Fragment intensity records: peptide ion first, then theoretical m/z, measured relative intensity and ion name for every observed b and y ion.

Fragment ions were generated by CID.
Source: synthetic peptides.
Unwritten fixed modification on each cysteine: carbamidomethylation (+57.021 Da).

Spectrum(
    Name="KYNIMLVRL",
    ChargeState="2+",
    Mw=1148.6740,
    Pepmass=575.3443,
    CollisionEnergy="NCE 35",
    peaks=[(260.15, 3, "b(4) 2+"), (288.20, 106, "y(2)"), (292.17, 113, "b(2)"), (316.20, 5, "y(5) 2+"), (382.21, 2, "b(6) 2+"), (387.27, 173, "y(3)"), (406.21, 43, "b(3)"), (429.77, 8, "y(7) 2+"), (500.36, 558, "y(4)"), (509.80, 705, "b(8) 2+"), (511.30, 36, "y(8) 2+"), (519.29, 859, "b(4)"), (631.40, 811, "y(5)"), (650.33, 85, "b(5)"), (744.48, 315, "y(6)"), (763.42, 62, "b(6)"), (858.52, 878, "y(7)"), (862.49, 92, "b(7)"), (1018.59, 25, "b(8)"), (1021.59, 1000, "y(8)")]
)

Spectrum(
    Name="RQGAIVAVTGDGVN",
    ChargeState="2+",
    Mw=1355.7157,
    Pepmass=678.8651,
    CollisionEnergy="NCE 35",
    peaks=[(232.13, 10, "y(2)"), (285.17, 5, "b(2)"), (289.15, 22, "y(3)"), (342.19, 7, "b(3)"), (348.71, 17, "b(7) 2+"), (398.25, 30, "b(8) 2+"), (404.18, 13, "y(4)"), (413.23, 25, "b(4)"), (448.77, 9, "b(9) 2+"), (461.20, 99, "y(5)"), (477.28, 12, "b(10) 2+"), (526.31, 155, "b(5)"), (534.79, 26, "b(11) 2+"), (562.25, 606, "y(6)"), (563.30, 1000, "b(12) 2+"), (612.84, 827, "b(13) 2+"), (625.38, 289, "b(6)"), (661.32, 208, "y(7)"), (696.42, 170, "b(7)"), (732.35, 182, "y(8)"), (795.48, 761, "b(8)"), (831.42, 96, "y(9)"), (896.53, 248, "b(9)"), (944.50, 29, "y(10)"), (953.55, 39, "b(10)"), (1068.58, 81, "b(11)"), (1072.56, 10, "y(12)"), (1125.60, 109, "b(12)"), (1224.67, 77, "b(13)")]
)

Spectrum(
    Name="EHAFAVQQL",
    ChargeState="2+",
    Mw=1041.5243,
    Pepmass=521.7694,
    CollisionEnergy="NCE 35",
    peaks=[(243.11, 94, "b(4) 2+"), (260.16, 105, "y(2)"), (267.11, 14, "b(2)"), (328.16, 14, "b(6) 2+"), (338.15, 13, "b(3)"), (388.22, 144, "y(3)"), (392.19, 118, "b(7) 2+"), (456.22, 1000, "b(8) 2+"), (485.21, 46, "b(4)"), (487.29, 42, "y(4)"), (556.25, 101, "b(5)"), (558.32, 21, "y(5)"), (655.32, 297, "b(6)"), (705.39, 8, "y(6)"), (776.43, 14, "y(7)"), (783.38, 200, "b(7)"), (911.44, 65, "b(8)"), (913.49, 2, "y(8)")]
)

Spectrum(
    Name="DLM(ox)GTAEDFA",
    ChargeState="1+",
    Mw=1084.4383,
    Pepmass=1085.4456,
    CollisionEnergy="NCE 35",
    peaks=[(352.15, 1, "y(3)"), (376.15, 9, "b(3)"), (433.18, 5, "b(4)"), (481.19, 3, "y(4)"), (534.22, 56, "b(5)"), (552.23, 11, "y(5)"), (605.26, 74, "b(6)"), (653.28, 14, "y(6)"), (710.30, 45, "y(7)"), (734.30, 160, "b(7)"), (849.33, 289, "b(8)"), (857.33, 93, "y(8)"), (970.42, 12, "y(9)"), (996.40, 1000, "b(9)")]
)

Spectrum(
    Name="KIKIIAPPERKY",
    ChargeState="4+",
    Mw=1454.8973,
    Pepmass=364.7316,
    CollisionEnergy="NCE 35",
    peaks=[(124.10, 1, "b(3) 3+"), (156.10, 3, "y(3) 3+"), (182.08, 43, "y(1)"), (185.64, 25, "b(3) 2+"), (199.11, 46, "y(4) 3+"), (199.49, 46, "b(5) 3+"), (223.17, 2, "b(6) 3+"), (231.46, 13, "y(5) 3+"), (233.64, 342, "y(3) 2+"), (242.19, 57, "b(2)"), (255.52, 14, "b(7) 3+"), (263.81, 48, "y(6) 3+"), (287.49, 22, "y(7) 3+"), (287.87, 22, "b(8) 3+"), (298.73, 38, "b(5) 2+"), (310.18, 10, "y(2)"), (325.19, 65, "y(8) 3+"), (330.88, 2, "b(9) 3+"), (334.25, 14, "b(6) 2+"), (346.69, 111, "y(5) 2+"), (370.28, 40, "b(3)"), (395.22, 1000, "y(6) 2+"), (405.58, 50, "y(10) 3+"), (430.73, 608, "y(7) 2+"), (431.30, 644, "b(8) 2+"), (443.27, 343, "y(11) 3+"), (466.28, 72, "y(3)"), (483.37, 18, "b(4)"), (487.28, 211, "y(8) 2+"), (495.82, 79, "b(9) 2+"), (543.82, 85, "y(9) 2+"), (573.87, 6, "b(10) 2+"), (595.32, 9, "y(4)"), (596.45, 8, "b(5)"), (664.41, 1, "y(11) 2+"), (667.49, 7, "b(6)"), (692.37, 96, "y(5)"), (764.54, 1, "b(7)"), (789.43, 17, "y(6)"), (860.46, 2, "y(7)"), (861.59, 1, "b(8)"), (973.55, 1, "y(8)")]
)

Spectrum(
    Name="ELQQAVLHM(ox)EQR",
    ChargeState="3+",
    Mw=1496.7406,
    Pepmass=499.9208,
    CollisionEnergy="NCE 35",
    peaks=[(152.09, 1, "y(2) 2+"), (175.12, 28, "y(1)"), (243.13, 34, "b(2)"), (290.13, 11, "y(4) 2+"), (303.18, 80, "y(2)"), (358.66, 290, "y(5) 2+"), (371.19, 26, "b(3)"), (415.20, 700, "y(6) 2+"), (432.22, 33, "y(3)"), (460.25, 11, "b(8) 2+"), (464.74, 1000, "y(7) 2+"), (500.26, 1, "y(8) 2+"), (533.77, 22, "b(9) 2+"), (564.28, 885, "y(9) 2+"), (570.29, 15, "b(5)"), (579.26, 61, "y(4)"), (598.29, 19, "b(10) 2+"), (628.31, 250, "y(10) 2+"), (662.32, 13, "b(11) 2+"), (669.36, 43, "b(6)"), (716.31, 32, "y(5)"), (782.44, 5, "b(7)"), (829.40, 21, "y(6)"), (919.50, 1, "b(8)"), (928.47, 2, "y(7)"), (999.50, 1, "y(8)"), (1195.58, 1, "b(10)")]
)

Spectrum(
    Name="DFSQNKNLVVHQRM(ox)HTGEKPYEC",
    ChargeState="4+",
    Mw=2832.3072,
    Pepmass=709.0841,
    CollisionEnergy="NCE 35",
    peaks=[(263.10, 64, "b(2)"), (308.09, 22, "y(2)"), (350.13, 27, "b(3)"), (360.67, 5, "b(6) 2+"), (374.16, 3, "y(9) 3+"), (413.18, 7, "y(6) 2+"), (417.69, 43, "b(7) 2+"), (423.17, 8, "y(10) 3+"), (428.22, 4, "b(11) 3+"), (470.91, 15, "b(12) 3+"), (471.15, 15, "y(3)"), (474.23, 118, "b(8) 2+"), (475.21, 28, "y(11) 3+"), (492.21, 22, "y(8) 2+"), (517.89, 35, "y(12) 3+"), (522.94, 29, "b(13) 3+"), (523.77, 77, "b(9) 2+"), (560.74, 154, "y(9) 2+"), (563.58, 207, "y(13) 3+"), (568.21, 193, "y(4)"), (571.95, 71, "b(14) 3+"), (573.30, 59, "b(10) 2+"), (592.24, 63, "b(5)"), (596.60, 146, "y(14) 3+"), (629.63, 143, "y(15) 3+"), (634.26, 63, "y(10) 2+"), (641.83, 88, "b(11) 2+"), (651.32, 93, "b(16) 3+"), (667.32, 126, "y(16) 3+"), (670.33, 94, "b(17) 3+"), (696.30, 130, "y(5)"), (713.34, 44, "b(18) 3+"), (720.33, 44, "b(6)"), (748.03, 112, "y(18) 3+"), (756.04, 207, "b(19) 3+"), (776.34, 187, "y(12) 2+"), (783.91, 103, "b(13) 2+"), (786.05, 286, "y(19) 3+"), (788.39, 56, "b(20) 3+"), (825.34, 142, "y(6)"), (834.37, 150, "b(7)"), (842.75, 216, "b(21) 3+"), (844.87, 901, "y(13) 2+"), (857.74, 590, "y(21) 3+"), (882.37, 241, "y(7)"), (885.76, 1000, "b(22) 3+"), (894.40, 711, "y(14) 2+"), (906.77, 20, "y(22) 3+"), (925.96, 137, "b(15) 2+"), (943.94, 163, "y(15) 2+"), (947.46, 247, "b(8)"), (976.48, 19, "b(16) 2+"), (983.41, 86, "y(8)"), (1000.48, 42, "y(16) 2+"), (1004.99, 7, "b(17) 2+"), (1046.53, 134, "b(9)"), (1057.50, 53, "y(17) 2+"), (1069.51, 46, "b(18) 2+"), (1120.47, 13, "y(9)"), (1121.55, 20, "y(18) 2+"), (1133.56, 24, "b(19) 2+"), (1145.59, 76, "b(10)"), (1178.57, 8, "y(19) 2+"), (1267.51, 7, "y(10)"), (1282.65, 10, "b(11)"), (1286.11, 1, "y(21) 2+"), (1359.65, 1, "y(22) 2+"), (1410.71, 1, "b(12)"), (1423.61, 1, "y(11)")]
)

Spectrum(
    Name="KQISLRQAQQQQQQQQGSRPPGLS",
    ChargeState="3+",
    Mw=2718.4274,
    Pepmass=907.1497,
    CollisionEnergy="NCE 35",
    peaks=[(257.16, 6, "b(2)"), (276.16, 1, "y(3)"), (313.68, 2, "y(6) 2+"), (357.20, 12, "y(7) 2+"), (370.24, 27, "b(3)"), (373.21, 44, "y(4)"), (427.76, 10, "b(7) 2+"), (457.28, 10, "b(4)"), (463.28, 16, "b(8) 2+"), (470.26, 388, "y(5)"), (527.31, 24, "b(9) 2+"), (570.36, 23, "b(5)"), (577.80, 9, "y(11) 2+"), (591.34, 45, "b(10) 2+"), (626.36, 146, "y(6)"), (655.37, 80, "b(11) 2+"), (713.39, 118, "y(7)"), (719.40, 180, "b(12) 2+"), (726.46, 66, "b(6)"), (770.42, 460, "y(8)"), (783.43, 115, "b(13) 2+"), (833.92, 47, "y(15) 2+"), (847.46, 278, "b(14) 2+"), (854.52, 62, "b(7)"), (897.95, 25, "y(16) 2+"), (898.47, 296, "y(9)"), (911.49, 15, "b(15) 2+"), (925.56, 95, "b(8)"), (933.46, 13, "y(17) 2+"), (975.52, 293, "b(16) 2+"), (997.49, 4, "y(18) 2+"), (1004.03, 115, "b(17) 2+"), (1026.53, 191, "y(10)"), (1047.54, 132, "b(18) 2+"), (1053.62, 173, "b(9)"), (1075.54, 118, "y(19) 2+"), (1125.59, 1000, "b(19) 2+"), (1132.09, 9, "y(20) 2+"), (1154.59, 153, "y(11)"), (1174.12, 17, "b(20) 2+"), (1175.60, 236, "y(21) 2+"), (1181.67, 114, "b(10)"), (1222.65, 2, "b(21) 2+"), (1251.16, 16, "b(22) 2+"), (1282.65, 88, "y(12)"), (1307.70, 22, "b(23) 2+"), (1309.73, 75, "b(11)"), (1410.71, 43, "y(13)"), (1437.79, 44, "b(12)"), (1538.77, 20, "y(14)"), (1565.85, 14, "b(13)"), (1666.83, 4, "y(15)"), (1693.91, 12, "b(14)"), (1794.88, 2, "y(16)"), (1865.92, 1, "y(17)")]
)

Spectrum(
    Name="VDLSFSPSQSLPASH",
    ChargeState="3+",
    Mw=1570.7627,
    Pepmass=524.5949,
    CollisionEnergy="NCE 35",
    peaks=[(156.08, 128, "y(1)"), (206.10, 3, "y(4) 2+"), (215.10, 88, "b(2)"), (243.11, 88, "y(2)"), (314.15, 22, "y(3)"), (328.19, 22, "b(3)"), (370.19, 29, "y(7) 2+"), (411.20, 125, "y(4)"), (413.71, 104, "y(8) 2+"), (415.22, 44, "b(4)"), (462.23, 63, "y(9) 2+"), (505.75, 1000, "y(10) 2+"), (524.28, 8, "y(5)"), (562.29, 59, "b(5)"), (579.28, 48, "y(11) 2+"), (611.31, 40, "y(6)"), (649.32, 51, "b(6)"), (679.34, 84, "y(13) 2+"), (736.85, 47, "y(14) 2+"), (739.37, 18, "y(7)"), (746.37, 28, "b(7)"), (826.41, 183, "y(8)"), (833.40, 14, "b(8)"), (923.46, 2, "y(9)"), (961.46, 14, "b(9)"), (1010.49, 11, "y(10)"), (1048.49, 3, "b(10)")]
)

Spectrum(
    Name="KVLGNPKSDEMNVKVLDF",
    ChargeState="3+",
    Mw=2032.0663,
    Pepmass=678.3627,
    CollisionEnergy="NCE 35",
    peaks=[(228.17, 23, "b(2)"), (281.11, 102, "y(2)"), (305.19, 2, "b(6) 2+"), (311.18, 5, "y(5) 2+"), (341.25, 63, "b(3)"), (360.72, 18, "y(6) 2+"), (369.24, 21, "b(7) 2+"), (394.20, 28, "y(3)"), (398.28, 17, "b(4)"), (412.75, 6, "b(8) 2+"), (417.74, 6, "y(7) 2+"), (470.27, 116, "b(9) 2+"), (483.26, 11, "y(8) 2+"), (493.27, 25, "y(4)"), (512.32, 47, "b(5)"), (534.79, 33, "b(10) 2+"), (547.78, 36, "y(9) 2+"), (600.31, 100, "b(11) 2+"), (605.29, 71, "y(10) 2+"), (609.37, 47, "b(6)"), (621.36, 191, "y(5)"), (648.81, 57, "y(11) 2+"), (657.33, 91, "b(12) 2+"), (706.86, 323, "b(13) 2+"), (720.43, 82, "y(6)"), (737.47, 60, "b(7)"), (761.38, 146, "y(13) 2+"), (770.91, 184, "b(14) 2+"), (818.41, 57, "y(14) 2+"), (820.45, 394, "b(15) 2+"), (824.50, 15, "b(8)"), (834.47, 144, "y(7)"), (846.92, 260, "y(15) 2+"), (876.99, 509, "b(16) 2+"), (903.46, 1000, "y(16) 2+"), (934.50, 359, "b(17) 2+"), (939.53, 24, "b(9)"), (952.99, 856, "y(17) 2+"), (965.51, 82, "y(8)"), (1068.57, 16, "b(10)"), (1094.56, 72, "y(9)"), (1199.61, 8, "b(11)"), (1209.58, 20, "y(10)"), (1296.61, 50, "y(11)"), (1313.65, 18, "b(12)"), (1412.72, 24, "b(13)"), (1521.76, 5, "y(13)"), (1540.82, 1, "b(14)"), (1692.83, 1, "y(15)")]
)

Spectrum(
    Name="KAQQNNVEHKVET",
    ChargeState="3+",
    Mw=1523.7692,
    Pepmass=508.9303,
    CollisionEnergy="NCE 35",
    peaks=[(200.14, 36, "b(2)"), (249.11, 37, "y(2)"), (285.65, 22, "b(5) 2+"), (307.17, 90, "y(5) 2+"), (328.20, 81, "b(3)"), (342.67, 283, "b(6) 2+"), (348.18, 15, "y(3)"), (371.69, 51, "y(6) 2+"), (392.21, 194, "b(7) 2+"), (421.22, 93, "y(7) 2+"), (456.26, 58, "b(4)"), (476.27, 186, "y(4)"), (478.25, 53, "y(8) 2+"), (525.26, 114, "b(9) 2+"), (535.27, 36, "y(9) 2+"), (570.30, 52, "b(5)"), (589.31, 180, "b(10) 2+"), (599.30, 38, "y(10) 2+"), (613.33, 428, "y(5)"), (638.84, 477, "b(11) 2+"), (663.33, 59, "y(11) 2+"), (684.34, 395, "b(6)"), (698.84, 843, "y(12) 2+"), (703.36, 1000, "b(12) 2+"), (742.37, 480, "y(6)"), (783.41, 112, "b(7)"), (841.44, 47, "y(7)"), (912.45, 84, "b(8)"), (955.48, 7, "y(8)"), (1049.51, 17, "b(9)"), (1069.53, 4, "y(9)"), (1197.59, 3, "y(10)")]
)

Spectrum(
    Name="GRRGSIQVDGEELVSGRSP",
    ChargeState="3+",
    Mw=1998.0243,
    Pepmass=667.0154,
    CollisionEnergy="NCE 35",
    peaks=[(185.62, 1, "b(3) 2+"), (203.10, 3, "y(2)"), (214.13, 3, "b(2)"), (252.13, 1, "y(5) 2+"), (257.65, 4, "b(5) 2+"), (314.19, 5, "b(6) 2+"), (358.21, 3, "y(7) 2+"), (359.20, 2, "y(3)"), (370.23, 7, "b(3)"), (378.22, 38, "b(7) 2+"), (416.23, 16, "y(4)"), (427.75, 21, "b(8) 2+"), (485.26, 1000, "b(9) 2+"), (487.25, 6, "y(9) 2+"), (503.26, 70, "y(5)"), (513.78, 17, "b(10) 2+"), (514.28, 8, "b(5)"), (515.76, 2, "y(10) 2+"), (573.28, 2, "y(11) 2+"), (578.30, 50, "b(11) 2+"), (602.33, 72, "y(6)"), (622.81, 27, "y(12) 2+"), (627.37, 6, "b(6)"), (642.82, 103, "b(12) 2+"), (699.36, 27, "b(13) 2+"), (715.41, 67, "y(7)"), (748.89, 52, "b(14) 2+"), (755.43, 5, "b(7)"), (792.41, 19, "b(15) 2+"), (815.41, 5, "y(16) 2+"), (820.92, 12, "b(16) 2+"), (844.45, 52, "y(8)"), (854.50, 5, "b(8)"), (893.46, 17, "y(17) 2+"), (898.97, 5, "b(17) 2+"), (942.49, 7, "b(18) 2+"), (969.52, 7, "b(9)"), (971.51, 2, "y(18) 2+"), (973.49, 7, "y(9)"), (1026.54, 2, "b(10)"), (1030.52, 312, "y(10)"), (1145.54, 18, "y(11)"), (1155.59, 1, "b(11)"), (1244.61, 6, "y(12)"), (1284.63, 1, "b(12)"), (1372.67, 1, "y(13)"), (1397.71, 1, "b(13)"), (1485.75, 1, "y(14)"), (1496.78, 1, "b(14)"), (1572.79, 1, "y(15)"), (1629.81, 1, "y(16)"), (1640.84, 1, "b(16)")]
)